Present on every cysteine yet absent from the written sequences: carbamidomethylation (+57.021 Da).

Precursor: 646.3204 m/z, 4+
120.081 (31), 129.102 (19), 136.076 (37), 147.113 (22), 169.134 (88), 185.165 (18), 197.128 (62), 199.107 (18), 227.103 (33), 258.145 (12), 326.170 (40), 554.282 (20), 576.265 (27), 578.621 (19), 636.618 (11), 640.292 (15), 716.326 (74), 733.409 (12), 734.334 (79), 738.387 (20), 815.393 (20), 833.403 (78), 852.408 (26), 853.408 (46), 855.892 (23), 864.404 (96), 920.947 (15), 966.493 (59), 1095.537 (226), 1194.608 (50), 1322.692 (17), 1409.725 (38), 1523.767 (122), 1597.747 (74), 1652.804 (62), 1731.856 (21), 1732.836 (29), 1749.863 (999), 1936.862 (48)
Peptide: EKEEFAVPENSSVQQFKEEISK
Match probability: 0.90
PTMs: none; Intensity explained: 69%; Backbone bonds with an ion: 9 of 21; Protein: Ubiquilin-1 (UBQLN1, Q9UMX0); Protein positions: 46-67; Precursor neutral mass: 2581.252 Da; Order not shown by the fragments: E1-K2, E3-A6, S12-F16, K17-S21
Fragment assignments: 147.113: y_1 +K | 733.409: y_6 | 1322.692: y_11 | 1409.725: y_12 +S | 1523.767: y_13 +N | 1652.804: y_14 +E | 1749.863: y_15 +P | 258.145: b_2 +EK | 734.334: b_6 | 833.403: b_7 +V | 129.102: y_1-H2O | 1731.856: y_15-H2O | 1732.836: y_15-NH3 | 716.326: b_6-H2O | 815.393: b_7-H2O | 169.134: int(VP-CO) | 197.128: int(VP) | 199.107: int(PE-CO) | 227.103: int(PE) | 326.170: int(VPE) | 120.081: imm(F)

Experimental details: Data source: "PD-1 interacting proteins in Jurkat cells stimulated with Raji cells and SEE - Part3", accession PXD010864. The biological material was derived from Homo sapiens. The sample: strain: Jurkat T cells with Raji B cells; material: cell lysate; extract: Strep-Tactin affinity purification of PD-1 complexes. Cleavage enzyme: trypsin. Instrument: Orbitrap Fusion Lumos. Multiply charged fragments may be listed at their singly charged m/z, since the data were charge-deconvoluted.